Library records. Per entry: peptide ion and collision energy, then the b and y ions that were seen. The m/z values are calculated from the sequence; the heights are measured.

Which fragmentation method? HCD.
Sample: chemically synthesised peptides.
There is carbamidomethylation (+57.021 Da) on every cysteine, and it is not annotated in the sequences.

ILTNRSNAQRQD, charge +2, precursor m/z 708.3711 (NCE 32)
227.175 312 <b2>
262.103 207 <y2>
546.263 167 <y4>
577.823 999 <b10^2>
641.852 605 <b11^2>
799.442 158 <b7>
818.375 477 <y7>
870.479 165 <b8>
998.538 373 <b9>

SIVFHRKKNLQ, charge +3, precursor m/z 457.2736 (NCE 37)
147.076 999 <y1>
201.123 523 <b2>
260.160 212 <y2>
300.192 78 <b3>
447.260 135 <b4>
462.280 388 <y7^2>
498.809 207 <b8^2>
535.815 700 <y8^2>
585.349 896 <y9^2>
612.372 944 <b10^2>
786.494 172 <y6>
923.553 252 <y7>
1070.622 110 <y8>

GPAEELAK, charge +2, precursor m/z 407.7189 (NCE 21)
147.113 180 <y1>
155.081 459 <b2>
218.150 63 <y2>
226.119 131 <b3>
330.682 176 <y6^2>
331.234 31 <y3>
355.161 55 <b4>
379.208 589 <y7^2>
460.277 104 <y4>
484.204 38 <b5>
589.319 247 <y5>
660.356 999 <y6>
668.325 68 <b7>

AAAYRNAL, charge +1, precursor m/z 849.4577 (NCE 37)
143.081 592 <b2>
203.139 78 <y2>
214.119 999 <b3>
377.182 135 <b4>
473.283 121 <y4>
533.283 661 <b5>
647.326 295 <b6>
718.363 129 <b7>

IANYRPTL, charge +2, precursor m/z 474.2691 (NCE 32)
132.102 41 <y1>
185.128 185 <b2>
233.150 23 <y2>
299.171 25 <b3>
330.202 87 <y3>
486.303 80 <y4>
618.336 23 <b5>
649.367 200 <y5>
763.410 999 <y6>
816.436 29 <b7>
834.447 970 <y7>

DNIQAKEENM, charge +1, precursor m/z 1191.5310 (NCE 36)
150.058 12 <y1>
230.077 999 <b2>
264.101 45 <y2>
343.161 620 <b3>
393.144 15 <y3>
471.220 265 <b4>
522.186 15 <y4>
542.257 332 <b5>
650.281 389 <y5>
670.352 27 <b6>
721.319 244 <y6>
799.394 316 <b7>
849.377 43 <y7>
928.437 141 <b8>
962.461 19 <y8>
1042.480 49 <b9>
1076.504 13 <y9>

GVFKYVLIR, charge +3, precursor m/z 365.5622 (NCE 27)
144.605 4 <y2^2>
157.097 120 <b2>
175.119 159 <y1>
201.147 28 <y3^2>
250.681 2 <y4^2>
288.203 326 <y2>
304.166 17 <b3>
332.213 4 <y5^2>
396.261 162 <y6^2>
401.287 539 <y3>
432.261 42 <b4>
460.784 4 <b8^2>
469.795 196 <y7^2>
500.355 270 <y4>
595.324 127 <b5>
663.419 999 <y5>
694.392 63 <b6>
791.514 50 <y6>

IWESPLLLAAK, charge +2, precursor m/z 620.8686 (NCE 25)
147.113 17 <y1>
218.150 31 <y2>
289.187 53 <y3>
300.171 645 <b2>
363.250 2 <y7^2>
402.271 43 <y4>
429.213 130 <b3>
515.355 17 <y5>
516.245 65 <b4>
564.327 166 <y10^2>
628.439 11 <y6>
725.492 260 <y7>
726.382 5 <b6>
812.524 429 <y8>
839.466 18 <b7>
941.567 999 <y9>
952.550 13 <b8>
1023.587 9 <b9>
1094.625 8 <b10>
1127.646 107 <y10>

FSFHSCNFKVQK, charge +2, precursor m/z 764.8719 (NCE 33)
147.113 404 <y1>
235.108 202 <b2>
275.171 488 <y2>
374.240 338 <y3>
502.335 164 <y4>
519.235 270 <b4>
574.287 553 <y9^2>
578.256 129 <b9^2>
606.267 291 <b5>
627.790 221 <b10^2>
647.822 260 <y10^2>
649.403 88 <y5>
691.338 283 <y11^2>
691.819 212 <b11^2>
763.446 137 <y6>
766.298 95 <b6>
880.341 291 <b7>
923.477 240 <y7>
1010.509 999 <y8>
1027.409 579 <b8>
1147.568 264 <y9>
1155.504 294 <b9>
1254.572 156 <b10>
1294.636 88 <y10>

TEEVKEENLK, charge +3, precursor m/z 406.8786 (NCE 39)
147.113 955 <y1>
231.098 999 <b2>
260.197 324 <y2>
360.140 55 <b3>
374.240 293 <y3>
380.714 172 <y6^2>
503.282 379 <y4>
632.325 645 <y5>
760.420 546 <y6>

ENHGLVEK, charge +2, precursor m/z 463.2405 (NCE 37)
147.113 999 <y1>
244.093 18 <b2>
276.155 434 <y2>
341.698 314 <y6^2>
375.224 233 <y3>
381.152 192 <b3>
398.719 70 <y7^2>
438.173 458 <b4>
488.308 103 <y4>
545.329 500 <y5>
551.257 467 <b5>
650.326 162 <b6>
682.388 173 <y6>
779.368 43 <b7>
796.431 16 <y7>